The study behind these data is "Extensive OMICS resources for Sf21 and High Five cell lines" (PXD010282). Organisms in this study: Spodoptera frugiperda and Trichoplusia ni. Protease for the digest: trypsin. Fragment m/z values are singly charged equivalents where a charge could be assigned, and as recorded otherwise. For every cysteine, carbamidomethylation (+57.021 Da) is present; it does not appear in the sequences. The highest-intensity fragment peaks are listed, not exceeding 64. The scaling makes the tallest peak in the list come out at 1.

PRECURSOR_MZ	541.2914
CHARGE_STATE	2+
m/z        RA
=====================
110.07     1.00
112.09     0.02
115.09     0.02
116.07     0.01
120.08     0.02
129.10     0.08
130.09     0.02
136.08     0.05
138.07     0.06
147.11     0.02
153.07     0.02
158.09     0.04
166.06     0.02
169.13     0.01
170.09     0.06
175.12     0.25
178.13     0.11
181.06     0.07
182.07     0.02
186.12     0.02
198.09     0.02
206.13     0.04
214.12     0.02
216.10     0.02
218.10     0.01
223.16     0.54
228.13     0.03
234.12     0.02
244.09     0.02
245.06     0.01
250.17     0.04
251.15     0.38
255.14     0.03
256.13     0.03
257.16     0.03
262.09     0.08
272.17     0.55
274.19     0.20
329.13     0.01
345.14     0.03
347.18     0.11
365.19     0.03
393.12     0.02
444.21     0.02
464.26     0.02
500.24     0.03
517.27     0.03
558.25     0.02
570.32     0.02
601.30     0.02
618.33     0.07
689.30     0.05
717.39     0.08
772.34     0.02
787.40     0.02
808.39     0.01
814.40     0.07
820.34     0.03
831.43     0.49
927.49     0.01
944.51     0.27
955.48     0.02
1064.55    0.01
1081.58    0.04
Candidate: HLNVTNEVR, probability 0.99
Calculated monoisotopic mass: 1080.5676 Da
Precursor mass error: +0.6 ppm
Matched intensity: 69%
Bond coverage: 7 of 8
Precursor neutral mass: 1080.568 Da
Residues the ladder does not order: N6-E7
Marked peaks: 110.07 (immonium H) | 223.16 (a(2)) | 831.43 (y(7)) | 251.15 (b(2)) | 944.51 (y(8)) | 175.12 (y(1)) | 274.19 (y(2)) | 347.18 (b(3)-H2O) | 717.39 (y(6)) | 814.40 (y(7)-NH3) | 1081.58 (precursor) | 158.09 (y(1)-NH3) | 345.14 (internal TNE) | 257.16 (y(2)-NH3) | 228.13 (internal LN) | 500.24 (y(4)-NH3) | 365.19 (b(3)) | 517.27 (y(4)) | 214.12 (internal NV) | 244.09 (internal NE) | 198.09 (internal TN-H2O) | 186.12 (internal NV-CO) | 216.10 (internal TN) | 464.26 (b(4)) | 112.09 (immonium R-NH3) | 444.21 (internal VTNE) | 601.30 (y(5)-NH3) | 808.39 (b(7)) | 927.49 (y(8)-NH3)